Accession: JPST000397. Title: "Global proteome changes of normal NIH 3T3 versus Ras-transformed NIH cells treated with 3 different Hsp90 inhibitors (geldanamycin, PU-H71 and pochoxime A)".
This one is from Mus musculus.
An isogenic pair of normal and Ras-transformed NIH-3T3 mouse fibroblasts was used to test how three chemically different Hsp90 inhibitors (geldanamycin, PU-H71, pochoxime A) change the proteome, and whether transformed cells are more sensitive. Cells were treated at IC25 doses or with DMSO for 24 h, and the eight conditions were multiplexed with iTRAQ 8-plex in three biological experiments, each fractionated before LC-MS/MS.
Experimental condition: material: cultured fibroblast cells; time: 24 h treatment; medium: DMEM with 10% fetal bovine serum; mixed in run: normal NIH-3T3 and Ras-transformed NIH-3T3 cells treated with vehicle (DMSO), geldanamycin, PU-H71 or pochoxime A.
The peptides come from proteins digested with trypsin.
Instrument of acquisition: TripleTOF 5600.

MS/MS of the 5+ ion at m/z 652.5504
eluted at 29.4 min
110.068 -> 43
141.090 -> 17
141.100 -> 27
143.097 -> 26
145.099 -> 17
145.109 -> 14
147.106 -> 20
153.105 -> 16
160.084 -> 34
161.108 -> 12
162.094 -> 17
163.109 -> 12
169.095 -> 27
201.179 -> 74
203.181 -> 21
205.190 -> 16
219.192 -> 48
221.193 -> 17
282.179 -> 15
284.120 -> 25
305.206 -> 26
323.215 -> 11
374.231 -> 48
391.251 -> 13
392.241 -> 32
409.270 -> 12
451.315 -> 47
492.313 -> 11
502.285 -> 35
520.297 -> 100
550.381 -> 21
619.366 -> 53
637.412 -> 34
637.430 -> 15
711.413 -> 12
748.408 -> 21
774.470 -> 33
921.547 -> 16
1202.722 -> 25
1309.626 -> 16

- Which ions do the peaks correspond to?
  y1 +K[iTRAQ8plex] 451.315, y2 +V 550.381, y3 +S 637.412, y4 +H 774.470, y5 +F 921.547, y8 +PAL 1202.722, b1 +[iTRAQ8plex]-S 392.241, b2 +Q 520.297, b3 +V 619.366, b4 +E 748.408, b2-H2O 502.285, internal PAL 282.179, internal PAD 284.120, Imm-H 110.068

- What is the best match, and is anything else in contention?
  [iTRAQ8plex]-SQVEPADYK[iTRAQ8plex]ADEDPALFHSVK[iTRAQ8plex] (very strong)